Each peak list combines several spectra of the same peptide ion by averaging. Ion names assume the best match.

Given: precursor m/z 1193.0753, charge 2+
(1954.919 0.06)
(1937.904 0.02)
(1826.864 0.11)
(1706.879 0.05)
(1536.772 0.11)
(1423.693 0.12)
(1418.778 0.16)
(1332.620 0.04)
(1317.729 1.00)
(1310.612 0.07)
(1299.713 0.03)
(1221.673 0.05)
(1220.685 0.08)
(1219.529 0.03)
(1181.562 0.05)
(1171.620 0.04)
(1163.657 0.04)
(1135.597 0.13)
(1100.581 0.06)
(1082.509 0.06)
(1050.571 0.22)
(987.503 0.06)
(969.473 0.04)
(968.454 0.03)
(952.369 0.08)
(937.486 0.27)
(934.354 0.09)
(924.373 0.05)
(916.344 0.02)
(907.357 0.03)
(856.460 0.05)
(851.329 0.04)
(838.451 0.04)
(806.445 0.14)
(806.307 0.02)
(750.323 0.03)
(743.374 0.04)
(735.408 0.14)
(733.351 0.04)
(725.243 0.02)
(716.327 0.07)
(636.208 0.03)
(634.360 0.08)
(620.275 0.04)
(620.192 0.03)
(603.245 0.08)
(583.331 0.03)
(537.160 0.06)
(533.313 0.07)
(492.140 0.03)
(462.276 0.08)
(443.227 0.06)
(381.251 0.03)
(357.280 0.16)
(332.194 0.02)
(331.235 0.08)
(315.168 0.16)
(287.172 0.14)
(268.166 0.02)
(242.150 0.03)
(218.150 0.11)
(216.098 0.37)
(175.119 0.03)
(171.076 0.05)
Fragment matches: y2 at 218.150, y3 at 331.235, y4 at 462.276, y5 at 533.313, y6 at 634.360, y7 at 735.408, y8 at 806.445, y9 at 937.486, y10 at 1050.571, y11 at 1163.657, y12 at 1220.685, y13 at 1317.729, y14 at 1418.778, b3 at 216.098, b4 at 315.168, b5 at 443.227, y13-18 at 1299.713, a4 at 287.172, internal PGL at 268.166, internal PGLI at 381.251, internal PGLIMA at 583.331, y12 13C at 1221.673
ID: SGAVQC(+57.02)GFC(+57.02)TPGLIMATTAMLAK
ID confidence: confident, 99%
PTMs: carbamidomethylation on C6 and carbamidomethylation on C9; Intensity explained: 60%; Protein: Putative xanthine dehydrogenase iron-sulfur-binding subunit XdhC (xdhC, Q46801); Organism: Escherichia coli; Stretches of unproven order: S1-A3, C6-C9, A22-K23

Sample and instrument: Sample: Escherichia coli. MS2 fragmentation method: HCD.